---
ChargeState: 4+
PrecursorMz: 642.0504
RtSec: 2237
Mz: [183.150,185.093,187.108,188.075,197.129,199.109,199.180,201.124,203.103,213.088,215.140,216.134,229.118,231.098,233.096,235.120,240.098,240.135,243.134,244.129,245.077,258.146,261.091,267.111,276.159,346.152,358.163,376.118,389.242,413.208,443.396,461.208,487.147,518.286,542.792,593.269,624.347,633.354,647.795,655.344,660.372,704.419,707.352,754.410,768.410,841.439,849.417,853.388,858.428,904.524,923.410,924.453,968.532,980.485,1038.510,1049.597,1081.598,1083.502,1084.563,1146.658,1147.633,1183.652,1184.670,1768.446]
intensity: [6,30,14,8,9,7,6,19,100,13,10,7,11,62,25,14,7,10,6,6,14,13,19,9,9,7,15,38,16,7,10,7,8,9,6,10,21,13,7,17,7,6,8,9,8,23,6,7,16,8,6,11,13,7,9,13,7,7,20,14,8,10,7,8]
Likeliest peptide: TEMEDLMSSKDDVGK(+58.01)SVHELEK
Assignment confidence: favoured, 75%
Also possible: anything else - outside chance, 25%
Neutral mass: 2564.172 Da
Assignments: {"203.10": "a2", "213.09": "b2-H2O", "231.10": "b2", "258.15": "y2-H2O", "276.16": "y2", "358.16": "int(EDL)", "376.12": "int(MED)", "389.24": "y3", "518.29": "y4", "542.79": "y9^2", "655.34": "y5", "707.35": "y12^2", "754.41": "y6", "841.44": "y7", "849.42": "y15-H2O^2", "858.43": "y15^2", "980.49": "y17^2", "1084.56": "y9", "1183.65": "y10"}

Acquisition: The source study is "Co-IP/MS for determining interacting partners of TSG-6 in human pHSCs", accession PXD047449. The sample derives from Homo sapiens. Conditions of this sample: material: primary hepatic stellate cells; treatment: vehicle (PBS); time: 2 h; extract: anti-His tag co-immunoprecipitation. Proteolysis: trypsin. The fragmentation method was HCD, and the measurements were made on Orbitrap Fusion.